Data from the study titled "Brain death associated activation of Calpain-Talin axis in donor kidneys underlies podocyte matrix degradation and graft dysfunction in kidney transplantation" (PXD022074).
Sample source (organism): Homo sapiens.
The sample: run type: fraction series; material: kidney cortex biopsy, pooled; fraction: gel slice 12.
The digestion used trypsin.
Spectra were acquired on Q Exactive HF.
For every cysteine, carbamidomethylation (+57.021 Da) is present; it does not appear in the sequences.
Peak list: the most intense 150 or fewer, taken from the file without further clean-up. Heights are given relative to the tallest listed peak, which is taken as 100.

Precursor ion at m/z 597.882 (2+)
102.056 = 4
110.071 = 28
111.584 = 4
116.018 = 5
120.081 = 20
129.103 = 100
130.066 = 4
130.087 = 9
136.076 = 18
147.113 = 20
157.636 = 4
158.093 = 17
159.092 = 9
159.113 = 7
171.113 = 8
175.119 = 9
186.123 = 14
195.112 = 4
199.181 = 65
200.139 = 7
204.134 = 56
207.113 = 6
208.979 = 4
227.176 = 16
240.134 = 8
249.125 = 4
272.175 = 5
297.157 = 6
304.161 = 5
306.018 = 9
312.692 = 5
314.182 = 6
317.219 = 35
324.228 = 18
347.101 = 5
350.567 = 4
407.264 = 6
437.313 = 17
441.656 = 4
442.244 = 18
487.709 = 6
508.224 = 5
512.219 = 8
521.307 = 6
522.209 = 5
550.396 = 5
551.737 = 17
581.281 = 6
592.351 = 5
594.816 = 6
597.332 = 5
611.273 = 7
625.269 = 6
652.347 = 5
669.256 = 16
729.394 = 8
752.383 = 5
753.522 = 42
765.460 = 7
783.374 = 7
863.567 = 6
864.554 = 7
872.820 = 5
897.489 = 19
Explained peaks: 147.113 y1+ +K, 204.134 y2+ +G, 317.219 y3+ +I, 753.522 y7+, 314.182 b3+ +NAK, 442.244 b4+ +Q, 765.460 b7+ +PLL, 129.103 y1-H2O+, 130.087 y1-NH3+, 186.123 y2-H2O+, 864.554 y8-NH3+, 297.157 b3-NH3+, 158.093 a2+, 324.228 int(PLL), 437.313 int(PLLI), 550.396 int(PLLII)
Best match: NAKQPLLIIGK
Match probability: 0.99
PTMs: none
Molecular formula: C55H99N15O14
Share of listed intensity explained: 47%
Cleavages seen: 6 of 10
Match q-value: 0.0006
Taxon: Homo sapiens
Neutral mass: 1193.749 Da